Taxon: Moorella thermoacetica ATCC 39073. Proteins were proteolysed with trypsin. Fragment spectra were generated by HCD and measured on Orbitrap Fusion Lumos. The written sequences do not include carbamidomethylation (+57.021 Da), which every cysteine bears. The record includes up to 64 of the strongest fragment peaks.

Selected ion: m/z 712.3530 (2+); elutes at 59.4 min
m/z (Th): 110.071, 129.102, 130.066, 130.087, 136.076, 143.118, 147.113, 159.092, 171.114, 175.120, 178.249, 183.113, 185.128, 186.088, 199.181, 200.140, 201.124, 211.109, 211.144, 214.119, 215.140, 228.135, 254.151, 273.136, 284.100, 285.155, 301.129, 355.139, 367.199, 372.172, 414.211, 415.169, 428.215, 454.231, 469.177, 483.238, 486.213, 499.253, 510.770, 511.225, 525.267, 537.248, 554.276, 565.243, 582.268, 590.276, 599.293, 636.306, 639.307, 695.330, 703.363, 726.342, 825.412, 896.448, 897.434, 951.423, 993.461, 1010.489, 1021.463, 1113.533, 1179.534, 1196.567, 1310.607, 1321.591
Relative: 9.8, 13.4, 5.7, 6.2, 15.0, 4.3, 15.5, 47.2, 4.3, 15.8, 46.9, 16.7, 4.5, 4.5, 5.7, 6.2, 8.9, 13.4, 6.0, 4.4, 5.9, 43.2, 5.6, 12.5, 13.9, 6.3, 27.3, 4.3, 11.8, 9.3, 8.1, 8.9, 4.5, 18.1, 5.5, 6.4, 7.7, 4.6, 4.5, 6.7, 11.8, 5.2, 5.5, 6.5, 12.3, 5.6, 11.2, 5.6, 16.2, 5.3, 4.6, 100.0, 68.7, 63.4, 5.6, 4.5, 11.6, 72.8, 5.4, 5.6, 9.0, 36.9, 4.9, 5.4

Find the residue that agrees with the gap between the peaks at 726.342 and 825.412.
The spacing comes out at 99.070. That corresponds to valine (V), residue mass 99.068.

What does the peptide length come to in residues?
13 residues in total.

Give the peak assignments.
147.113 y(1) +K; 367.199 y(3) +GY; 454.231 y(4) +S; 525.267 y(5) +A; 639.307 y(6) +N; 726.342 y(7) +S; 825.412 y(8) +V; 896.448 y(9) +A; 1010.489 y(10) +N; 1196.567 y(11) +W; 1310.607 y(12) +N; 228.135 b(2) +LN; 414.211 b(3) +W; 599.293 b(5) +NA; 129.102 y(1)-H2O; 130.087 y(1)-NH3; 993.461 y(10)-NH3; 1179.534 y(11)-NH3; 590.276 y(11)-NH3²⁺; 211.109 b(2)-NH3; 511.225 b(4)-NH3; 582.268 b(5)-NH3; 200.140 a(2); 143.118 int(AV-CO); 171.114 int(AV); 186.088 int(NA); 273.136 int(NW-CO); 285.155 int(NAV); 301.129 int(NW); 415.169 int(NWN); 486.213 int(NWNA); 136.076 Imm-Y; 159.092 Imm-W

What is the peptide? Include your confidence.
LNWNAVSNASGYK - 99%

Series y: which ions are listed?
y1, y3, y4, y5, y6, y7, y8, y9, y10, y11 and y12.

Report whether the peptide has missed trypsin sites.
Missed sites: 0.